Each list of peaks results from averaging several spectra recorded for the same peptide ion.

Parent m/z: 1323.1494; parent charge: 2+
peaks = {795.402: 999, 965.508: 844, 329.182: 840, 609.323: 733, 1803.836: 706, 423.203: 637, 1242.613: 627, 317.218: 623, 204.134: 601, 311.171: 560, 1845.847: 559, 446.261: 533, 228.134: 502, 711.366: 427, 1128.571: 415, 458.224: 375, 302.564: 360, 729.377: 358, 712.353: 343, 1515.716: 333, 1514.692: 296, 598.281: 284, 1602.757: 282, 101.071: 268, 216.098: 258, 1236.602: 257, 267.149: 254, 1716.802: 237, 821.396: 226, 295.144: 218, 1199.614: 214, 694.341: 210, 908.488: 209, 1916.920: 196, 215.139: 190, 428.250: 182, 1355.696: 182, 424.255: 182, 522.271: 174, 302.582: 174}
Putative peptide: INTLESAISNSC(+57.02)INYGLWYELGK
ID confidence: high
Chemical formula: C118H181N29O38S | Monoisotopic mass: 2644.2843 Da | Explained intensity: 74%
Labelled peaks: 795.402 y6; 965.508 y8; 329.182 b3; 609.323 y5; 1803.836 y15; 1242.613 y10; 317.218 y3; 204.134 y2; 311.171 b3-H2O; 446.261 y4; 228.134 b2; 711.366 b7-H2O; 1128.571 y9; 458.224 internal-NTLE; 729.377 b7; 712.353 b7-NH3; 1515.716 y12; 1602.757 y13; 216.098 internal-NT; 1716.802 y14; 908.488 y7; 1916.920 y16; 215.139 internal-TL; 428.250 y4-H2O; 1355.696 y11; 424.255 b4-H2O

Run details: Organism(s): Escherichia coli. Fragmentation used: HCD.